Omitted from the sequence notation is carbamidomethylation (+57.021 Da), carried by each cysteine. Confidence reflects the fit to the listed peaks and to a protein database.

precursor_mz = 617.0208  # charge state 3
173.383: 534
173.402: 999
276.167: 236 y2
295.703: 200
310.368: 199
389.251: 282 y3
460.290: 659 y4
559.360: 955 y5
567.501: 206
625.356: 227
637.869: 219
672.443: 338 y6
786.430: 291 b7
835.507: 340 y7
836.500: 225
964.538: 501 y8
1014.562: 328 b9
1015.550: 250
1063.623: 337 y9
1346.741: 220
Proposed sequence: IFVSEPIVEYLVALTR - 99%
Modified residues: none; Calculated monoisotopic mass: 1848.0397 Da; Intensity explained: 57%; Protein match: ATPase family associated with various cellular activities (AAA) (FEAC_03280, A0A0D8FXS8); Position in protein: 220-235; Species: Ferrimicrobium acidiphilum; Observed mass: 1848.041 Da; Residues whose order the peaks leave open: I1-I7, T15-R16

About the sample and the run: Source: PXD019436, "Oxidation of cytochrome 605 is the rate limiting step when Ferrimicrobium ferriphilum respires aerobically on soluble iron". The analysed material came from Ferrimicrobium acidiphilum DSM 19497. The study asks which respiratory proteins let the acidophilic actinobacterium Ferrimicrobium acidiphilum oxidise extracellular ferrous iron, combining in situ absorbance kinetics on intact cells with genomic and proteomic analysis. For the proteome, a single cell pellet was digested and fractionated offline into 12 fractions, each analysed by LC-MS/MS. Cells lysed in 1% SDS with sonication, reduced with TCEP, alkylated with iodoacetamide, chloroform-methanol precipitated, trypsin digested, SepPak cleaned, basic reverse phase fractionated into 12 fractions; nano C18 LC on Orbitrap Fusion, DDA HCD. Enzyme: trypsin. These are HCD spectra acquired on Orbitrap Fusion.